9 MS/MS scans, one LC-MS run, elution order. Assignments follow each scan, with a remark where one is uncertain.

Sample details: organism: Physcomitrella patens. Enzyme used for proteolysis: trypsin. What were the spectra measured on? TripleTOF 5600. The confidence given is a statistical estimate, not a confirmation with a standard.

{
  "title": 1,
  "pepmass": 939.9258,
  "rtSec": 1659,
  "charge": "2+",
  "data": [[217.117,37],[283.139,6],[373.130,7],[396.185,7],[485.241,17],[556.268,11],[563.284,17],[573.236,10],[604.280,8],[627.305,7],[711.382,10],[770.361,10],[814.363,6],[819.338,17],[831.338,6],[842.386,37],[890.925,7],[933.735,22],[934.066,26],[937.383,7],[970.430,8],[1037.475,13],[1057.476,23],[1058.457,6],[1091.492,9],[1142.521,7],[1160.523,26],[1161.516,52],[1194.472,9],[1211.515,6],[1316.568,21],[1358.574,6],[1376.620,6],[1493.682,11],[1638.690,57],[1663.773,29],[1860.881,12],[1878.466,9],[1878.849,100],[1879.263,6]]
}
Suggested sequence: TYANIC[+57.0215]VSQPTASIC[+57.0215]HG
Probability: 0.90
Competing matches: nothing close
Modified residues: carbamidomethylation on C6 and carbamidomethylation on C15; Calculated mass: 1877.8400 Da; Cleavages seen: 4 of 16; Observed mass: 1877.837 Da
Peak assignments:
ion	m/z
y3	373.130
b5	563.284
y8	842.386
b9	1037.475
y10	1057.476
y12	1316.568
b13-17	1376.620
precursor	1878.849

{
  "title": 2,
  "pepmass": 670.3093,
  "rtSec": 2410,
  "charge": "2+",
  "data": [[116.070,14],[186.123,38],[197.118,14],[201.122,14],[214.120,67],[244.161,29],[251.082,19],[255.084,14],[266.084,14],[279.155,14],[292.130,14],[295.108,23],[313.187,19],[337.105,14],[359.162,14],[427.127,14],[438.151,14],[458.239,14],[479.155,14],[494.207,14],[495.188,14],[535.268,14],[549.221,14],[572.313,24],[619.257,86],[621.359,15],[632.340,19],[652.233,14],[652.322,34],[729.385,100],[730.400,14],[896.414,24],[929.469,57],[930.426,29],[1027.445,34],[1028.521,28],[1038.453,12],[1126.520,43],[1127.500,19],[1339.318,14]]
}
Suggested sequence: NVVMS[+79.9663]PPGSFPK
Probability: 0.90
Competing matches: nothing close
Modified residues: phosphorylation on S5; Calculated mass: 1338.6043 Da; Cleavages seen: 4 of 11; Observed mass: 1338.604 Da
Peak assignments:
ion	m/z
a2	186.123
b2	214.120
internal GSF	292.130
b3	313.187
y6	632.340
y7	729.385
y9-98	929.469
y9	1027.445
y10-98	1028.521
y10	1126.520

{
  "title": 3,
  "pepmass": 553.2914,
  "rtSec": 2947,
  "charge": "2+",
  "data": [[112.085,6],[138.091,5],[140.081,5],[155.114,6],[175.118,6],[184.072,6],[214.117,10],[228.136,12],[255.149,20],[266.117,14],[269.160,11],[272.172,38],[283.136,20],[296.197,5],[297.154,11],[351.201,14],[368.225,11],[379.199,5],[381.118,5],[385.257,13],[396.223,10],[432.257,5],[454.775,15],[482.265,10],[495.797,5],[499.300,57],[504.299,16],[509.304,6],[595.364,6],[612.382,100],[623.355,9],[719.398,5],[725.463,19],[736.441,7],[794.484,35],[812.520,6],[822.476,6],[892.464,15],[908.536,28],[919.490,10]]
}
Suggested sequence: VNS[+79.9663]ILNLPR
Probability: 0.95
Competing matches: nothing close
Modified residues: phosphorylation on S3; Calculated mass: 1104.5693 Da; Cleavages seen: 7 of 8; Observed mass: 1104.568 Da
Peak assignments:
ion	m/z
R-17 immonium	112.085
y1	175.118
b2	214.117
internal LN	228.136
y2-17	255.149
y2	272.172
b3-98	283.136
y3-17	368.225
b3	381.118
y3	385.257
b4-98	396.223
y8-98^2	454.775
y4-17	482.265
y4	499.300
precursor-98^2	504.299
b5-98	509.304
y5-17	595.364
y5	612.382
b6-98	623.355
y6	725.463
b7-98	736.441
y7-98	794.484
y7	892.464
y8-98	908.536

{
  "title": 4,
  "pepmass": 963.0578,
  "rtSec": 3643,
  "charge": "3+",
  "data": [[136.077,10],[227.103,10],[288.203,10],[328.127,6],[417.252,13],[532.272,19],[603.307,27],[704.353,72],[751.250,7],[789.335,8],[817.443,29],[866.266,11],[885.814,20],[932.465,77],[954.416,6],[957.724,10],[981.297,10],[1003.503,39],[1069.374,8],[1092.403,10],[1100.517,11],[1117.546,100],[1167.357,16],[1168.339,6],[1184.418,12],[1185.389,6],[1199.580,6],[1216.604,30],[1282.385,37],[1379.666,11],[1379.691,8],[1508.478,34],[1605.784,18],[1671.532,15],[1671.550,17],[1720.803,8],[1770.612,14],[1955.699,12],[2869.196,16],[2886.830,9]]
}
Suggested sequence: GGSGS[+79.9663]PNNDDGEDPEYVNADITADELR
Probability: 0.80
Competing matches: GGS[+79.9663]GSPNNDDGEDPEYVNADITADELR, probability 0.20
The site of the modification is ambiguous.
Observed mass: 2886.152 Da
Peak assignments for the leading candidate:
ion	m/z
Y immonium	136.077
internal PE	227.103
y2	288.203
b5-98	328.127
y3	417.252
y4	532.272
y5	603.307
y6	704.353
b8	751.250
y7	817.443
b9	866.266
y8	932.465
b10	981.297
y9	1003.503
b12-98	1069.374
y10-17	1100.517
y10	1117.546
b12	1167.357
b13-98	1184.418
y11-17	1199.580
y11	1216.604
b13	1282.385
y12	1379.691
b15	1508.478
y14	1605.784
b16	1671.550
y15	1720.803
b17	1770.612
b19	1955.699

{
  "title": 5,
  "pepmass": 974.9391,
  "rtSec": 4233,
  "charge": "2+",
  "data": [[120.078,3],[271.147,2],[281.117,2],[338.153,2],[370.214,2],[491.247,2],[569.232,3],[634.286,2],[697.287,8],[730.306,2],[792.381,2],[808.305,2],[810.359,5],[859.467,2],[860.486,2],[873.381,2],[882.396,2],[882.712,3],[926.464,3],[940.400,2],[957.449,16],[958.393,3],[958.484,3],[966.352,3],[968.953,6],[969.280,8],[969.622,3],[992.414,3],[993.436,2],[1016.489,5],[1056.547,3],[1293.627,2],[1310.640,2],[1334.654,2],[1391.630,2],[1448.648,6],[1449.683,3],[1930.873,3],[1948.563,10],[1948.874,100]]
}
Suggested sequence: SLNGEGGDYVFLGATGS[+79.9663]PK
Probability: 0.85
Competing matches: anything else, probability 0.15
Modified residues: phosphorylation on S17; Calculated mass: 1947.8615 Da; Cleavages seen: 6 of 18; Observed mass: 1947.864 Da
Peak assignments:
ion	m/z
F immonium	120.078
y4-98	370.214
y5	569.232
y7	697.287
b8	730.306
y8-18	792.381
y9-98	859.467
y9-17	940.400
y9	957.449
b10	992.414
y13-98	1293.627
y13	1391.630
y14	1448.648
precursor	1948.874

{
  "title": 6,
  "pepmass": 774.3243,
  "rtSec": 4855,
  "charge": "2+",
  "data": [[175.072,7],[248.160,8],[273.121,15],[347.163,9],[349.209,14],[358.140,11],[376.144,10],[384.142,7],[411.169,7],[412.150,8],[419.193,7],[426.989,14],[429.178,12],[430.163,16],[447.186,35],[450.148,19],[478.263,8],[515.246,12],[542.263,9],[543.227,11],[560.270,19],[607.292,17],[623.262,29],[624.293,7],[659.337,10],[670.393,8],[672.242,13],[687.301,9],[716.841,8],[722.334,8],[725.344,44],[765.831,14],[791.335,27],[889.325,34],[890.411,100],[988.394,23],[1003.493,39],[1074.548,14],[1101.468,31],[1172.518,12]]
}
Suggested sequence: SSSNAIVS[+79.9663]DEETTK
Probability: 0.99
Competing matches: nothing close
Modified residues: phosphorylation on S8; Calculated mass: 1546.6400 Da; Cleavages seen: 9 of 13; Observed mass: 1546.634 Da
Peak assignments:
ion	m/z
b2	175.072
y2	248.160
internal SNA	273.121
y3	349.209
b4-18	358.140
b4	376.144
a5	419.193
b5-18	429.178
b5-17	430.163
b5	447.186
b6-18	542.263
b6	560.270
y5	607.292
b7	659.337
y12^2	687.301
y6	722.334
precursor-98^2	725.344
y7-98	791.335
y7	889.325
y8-98	890.411
y8	988.394
y9-98	1003.493
y10-98	1074.548
y9	1101.468
y10	1172.518

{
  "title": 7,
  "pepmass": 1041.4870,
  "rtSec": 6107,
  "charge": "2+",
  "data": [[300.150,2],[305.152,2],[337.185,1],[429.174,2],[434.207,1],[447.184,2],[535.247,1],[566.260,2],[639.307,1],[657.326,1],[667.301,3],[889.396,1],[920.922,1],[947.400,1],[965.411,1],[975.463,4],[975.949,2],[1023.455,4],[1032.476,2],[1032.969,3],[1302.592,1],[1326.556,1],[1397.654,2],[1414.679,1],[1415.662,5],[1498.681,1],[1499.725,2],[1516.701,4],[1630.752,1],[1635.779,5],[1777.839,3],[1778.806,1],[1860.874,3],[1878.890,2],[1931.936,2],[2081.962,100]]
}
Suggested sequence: MVGMTFLGLQRT[+79.9663]AC[+57.0215]FGGR
Probability: 0.55
Competing matches: MVGMT[+79.9663]FLGLQRTAC[+57.0215]FGGR, probability 0.05; anything else, probability 0.40
The site of the modification is ambiguous.
Observed mass: 2080.959 Da
Peak assignments for the leading candidate:
ion	m/z
b6	667.301
y15-17^2	889.396
y17^2	975.949
precursor-18^2	1032.476
precursor-17^2	1032.969
y11	1302.592
b12-18	1397.654
b12	1415.662
precursor	2081.962

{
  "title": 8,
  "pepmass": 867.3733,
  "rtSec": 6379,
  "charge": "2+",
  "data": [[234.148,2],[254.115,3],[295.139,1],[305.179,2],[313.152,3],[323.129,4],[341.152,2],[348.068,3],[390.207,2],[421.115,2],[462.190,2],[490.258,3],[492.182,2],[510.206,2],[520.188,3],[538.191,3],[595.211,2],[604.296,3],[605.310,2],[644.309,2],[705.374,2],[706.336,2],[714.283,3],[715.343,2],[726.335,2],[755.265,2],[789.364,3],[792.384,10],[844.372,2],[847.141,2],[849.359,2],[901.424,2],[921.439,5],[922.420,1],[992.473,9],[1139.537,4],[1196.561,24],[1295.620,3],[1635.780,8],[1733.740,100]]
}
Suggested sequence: S[+79.9663]PSSVGFAESTGGGQASK
Probability: 0.65
Competing matches: SPS[+79.9663]SVGFAESTGGGQASK, probability 0.25; SPSS[+79.9663]VGFAESTGGGQASK, probability 0.05
The site of the modification is ambiguous.
Observed mass: 1732.732 Da
Peak assignments for the leading candidate:
ion	m/z
y2	234.148
b3-98	254.115
y3	305.179
b4-18	421.115
y5	490.258
b5-18	520.188
b5	538.191
b6	595.211
y7	604.296
b7-98	644.309
b8-98	715.343
y16-18^2	726.335
y9	792.384
b9-98	844.372
y10	921.439
y11	992.473
y12	1139.537
y13	1196.561
y14	1295.620
precursor	1733.740

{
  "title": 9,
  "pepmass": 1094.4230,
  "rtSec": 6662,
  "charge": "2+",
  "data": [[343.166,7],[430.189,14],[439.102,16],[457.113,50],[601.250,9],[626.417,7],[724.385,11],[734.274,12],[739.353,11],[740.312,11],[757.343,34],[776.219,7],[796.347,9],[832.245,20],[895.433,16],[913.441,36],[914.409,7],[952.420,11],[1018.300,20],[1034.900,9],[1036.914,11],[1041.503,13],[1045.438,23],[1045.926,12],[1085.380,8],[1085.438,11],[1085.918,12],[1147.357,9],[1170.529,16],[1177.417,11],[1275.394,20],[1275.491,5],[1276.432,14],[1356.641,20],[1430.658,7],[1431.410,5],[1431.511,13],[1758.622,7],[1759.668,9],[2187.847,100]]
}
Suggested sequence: QDVSGGGGVGVGAEGEGPSDM[+15.9949]ET[+79.9663]
Probability: 0.85
Competing matches: QDVSGGGGVGVGAEGEGPS[+79.9663]DM[+15.9949]ET, probability 0.05
The site of the modification is ambiguous.
Modified residues: oxidation on M21 and phosphorylation on T23; Calculated mass: 2186.8311 Da; Cleavages seen: 8 of 22; Observed mass: 2186.831 Da
Peak assignments for the leading candidate:
ion	m/z
b3	343.166
b4	430.189
b7	601.250
y7-98	734.274
b9-17	740.312
b9	757.343
b10-18	796.347
y7	832.245
b11-18	895.433
b11	913.441
y9	1018.300
b13	1041.503
precursor-98^2	1045.438
precursor-18^2	1085.438
precursor-17^2	1085.918
y10	1147.357
b14	1170.529
y12-98	1177.417
y12	1275.394
y14	1431.511
y19	1758.622